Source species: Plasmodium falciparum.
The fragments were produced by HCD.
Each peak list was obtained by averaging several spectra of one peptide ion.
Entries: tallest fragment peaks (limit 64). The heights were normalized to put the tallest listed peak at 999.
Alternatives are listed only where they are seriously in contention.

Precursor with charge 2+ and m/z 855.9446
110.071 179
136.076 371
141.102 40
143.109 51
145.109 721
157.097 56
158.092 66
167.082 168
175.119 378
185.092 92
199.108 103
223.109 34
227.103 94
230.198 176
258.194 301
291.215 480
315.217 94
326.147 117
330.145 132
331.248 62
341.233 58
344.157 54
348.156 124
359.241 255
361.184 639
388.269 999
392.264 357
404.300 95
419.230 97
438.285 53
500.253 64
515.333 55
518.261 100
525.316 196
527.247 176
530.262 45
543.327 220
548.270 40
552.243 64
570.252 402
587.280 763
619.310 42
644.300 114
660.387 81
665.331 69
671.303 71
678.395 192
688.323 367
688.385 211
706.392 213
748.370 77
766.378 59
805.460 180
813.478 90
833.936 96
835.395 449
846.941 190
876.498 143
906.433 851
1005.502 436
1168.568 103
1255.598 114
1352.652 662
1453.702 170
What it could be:
* (itraq4)-ITPSYVAFTPEGER: high, 99%
Modifications: an iTRAQ 4-plex tag on the N-terminus
Calculated mass: 1709.8746 Da
Share of listed intensity explained: 75%
Bonds covered: 11 of 13
Order not fixed by the main ion series: P10-E11, G12-E13
Interpreted peaks:
- 136.076: imm Y
- 145.109: intact tag
- 157.097: int. PS-CO
- 158.092: y1-NH3
- 167.082: int. PS-H2O
- 175.119: y1
- 185.092: int. PS
- 199.108: int. TP
- 227.103: int. PE
- 230.198: a1
- 258.194: b1
- 330.145: int. PSY-H2O
- 331.248: a2
- 341.233: b2-H2O
- 344.157: y3-NH3
- 348.156: int. PSY
- 359.241: b2
- 361.184: y3
- 419.230: int. VAFT
- 438.285: b3-H2O
- 515.333: a4
- 518.261: int. PSYVA
- 525.316: b4-H2O
- 543.327: b4
- 570.252: y5-NH3
- 587.280: y5
- 665.331: int. PSYVAF
- 671.303: y6-NH3
- 678.395: a5
- 688.323: y6
- 688.385: b5-H2O
- 706.392: b5
- 805.460: b6
- 835.395: y7
- 846.941: precursor-H2O^2
- 876.498: b7
- 906.433: y8
- 1005.502: y9
- 1168.568: y10
- 1255.598: y11
- 1352.652: y12
- 1453.702: y13